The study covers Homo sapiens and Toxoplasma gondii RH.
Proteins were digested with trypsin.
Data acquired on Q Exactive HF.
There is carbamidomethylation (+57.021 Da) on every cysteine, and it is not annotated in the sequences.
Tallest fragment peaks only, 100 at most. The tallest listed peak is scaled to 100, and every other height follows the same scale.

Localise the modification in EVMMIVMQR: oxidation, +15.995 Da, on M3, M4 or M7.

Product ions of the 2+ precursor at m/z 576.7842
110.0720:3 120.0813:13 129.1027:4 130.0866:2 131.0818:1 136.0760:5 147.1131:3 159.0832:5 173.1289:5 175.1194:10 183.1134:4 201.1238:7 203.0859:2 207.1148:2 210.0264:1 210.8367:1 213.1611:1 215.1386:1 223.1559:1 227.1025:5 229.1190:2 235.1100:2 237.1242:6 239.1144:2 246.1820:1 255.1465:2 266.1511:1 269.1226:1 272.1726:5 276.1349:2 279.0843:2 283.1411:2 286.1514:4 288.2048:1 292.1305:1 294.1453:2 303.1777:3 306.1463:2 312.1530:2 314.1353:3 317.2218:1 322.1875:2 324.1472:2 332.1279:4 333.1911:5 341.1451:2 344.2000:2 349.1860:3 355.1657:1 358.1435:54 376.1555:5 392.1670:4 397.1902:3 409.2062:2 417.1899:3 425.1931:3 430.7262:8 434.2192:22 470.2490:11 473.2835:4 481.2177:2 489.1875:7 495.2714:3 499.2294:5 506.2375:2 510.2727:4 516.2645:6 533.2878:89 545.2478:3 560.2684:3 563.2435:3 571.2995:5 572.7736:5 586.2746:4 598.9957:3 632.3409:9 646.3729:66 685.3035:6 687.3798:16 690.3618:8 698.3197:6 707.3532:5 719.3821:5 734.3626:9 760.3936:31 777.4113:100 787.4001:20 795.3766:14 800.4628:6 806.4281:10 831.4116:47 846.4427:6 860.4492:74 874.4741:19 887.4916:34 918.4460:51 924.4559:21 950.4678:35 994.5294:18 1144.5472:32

Supporting ion data: b3+ at 376.1555 and y6+ at 777.4113. Fit: M3, not M4. Take y4+ at 533.2878, y5+ at 646.3729 and y6+ at 777.4113: this evidence fits M3 and not M7. Modified at M3: EVM[Oxidation]MIVMQR.

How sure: 99%
Peak labels:
ion	m/z
y1+	175.1194
a2+	201.1238
int. IV	213.1611
b2+	229.1190
int. M[Oxidation]M	279.0843
y2-NH3+	286.1514
y2+	303.1777
int. MIV	344.2000
b3-H2O+	358.1435
b3+	376.1555
int. M[Oxidation]MI	392.1670
y3-NH3+	417.1899
y3+	434.2192
b4-H2O+	489.1875
y4-NH3+	516.2645
y4+	533.2878
y5+	646.3729
y6-NH3+	760.3936
y6+	777.4113
y7-CH4SO+	860.4492
y7+	924.4559